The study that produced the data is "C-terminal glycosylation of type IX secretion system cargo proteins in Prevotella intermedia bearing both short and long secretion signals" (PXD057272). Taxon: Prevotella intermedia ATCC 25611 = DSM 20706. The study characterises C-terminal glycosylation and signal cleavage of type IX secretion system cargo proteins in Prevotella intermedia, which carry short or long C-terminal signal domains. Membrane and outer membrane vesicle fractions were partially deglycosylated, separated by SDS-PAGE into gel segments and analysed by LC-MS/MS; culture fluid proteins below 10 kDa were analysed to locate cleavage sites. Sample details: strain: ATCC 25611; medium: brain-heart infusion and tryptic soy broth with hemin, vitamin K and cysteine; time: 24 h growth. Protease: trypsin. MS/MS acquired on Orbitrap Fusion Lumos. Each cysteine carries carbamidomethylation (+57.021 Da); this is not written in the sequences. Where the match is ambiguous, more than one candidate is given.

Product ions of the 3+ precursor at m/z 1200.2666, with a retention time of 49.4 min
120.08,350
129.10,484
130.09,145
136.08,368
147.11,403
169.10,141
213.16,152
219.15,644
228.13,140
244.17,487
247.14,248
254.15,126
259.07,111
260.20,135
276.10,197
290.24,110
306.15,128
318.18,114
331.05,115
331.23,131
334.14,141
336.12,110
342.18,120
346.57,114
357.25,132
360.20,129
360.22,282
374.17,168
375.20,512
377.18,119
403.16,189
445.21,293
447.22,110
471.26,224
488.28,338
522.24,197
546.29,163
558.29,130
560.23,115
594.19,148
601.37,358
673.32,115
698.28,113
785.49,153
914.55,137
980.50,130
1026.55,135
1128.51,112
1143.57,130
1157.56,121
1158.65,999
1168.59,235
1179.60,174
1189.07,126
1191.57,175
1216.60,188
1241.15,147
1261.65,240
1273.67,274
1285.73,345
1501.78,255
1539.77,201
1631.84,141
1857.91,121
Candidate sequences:
1. FVQM[Oxidation]YGDVVLGM[Oxidation]KPENKEDIDPFEAIIQNVK: 90%
Mods: oxidation on M4 and oxidation on M12 | Molecular formula: C161H252N38O51S2 | Theoretical neutral mass: 3597.7735 Da | Mass error: +1.2 ppm | Bond coverage: 11 of 30 | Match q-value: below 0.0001 | Precursor neutral mass: 3597.778 Da | Residues whose order the peaks leave open: F1-V2, Y5-E18, D19-I20, P22-E24, A25-I26, N29-V30
Fragment annotation:
147.11,y1
360.22,y3
488.28,y4
601.37,y5
785.49,y7
1158.65,y10
1273.67,y11
1501.78,y13
247.14,b2
375.20,b3
522.24,b4
129.10,y1-H2O
130.09,y1-NH3
471.26,y4-NH3
219.15,a2
213.16,internal VL
228.13,internal VQ
276.10,internal QM[Oxidation]
336.12,internal YGD
342.18,internal QNV
374.17,internal PFE
445.21,internal PFEA
558.29,internal PFEAI
120.08,imm. F
136.08,imm. Y
Likely also present: AAYAEESM[Oxidation]FVGADKLEELVALK (2+, m/z 1200.60): y2 260.20, b3 306.15, y3 331.23, b4 377.18, y12 1285.73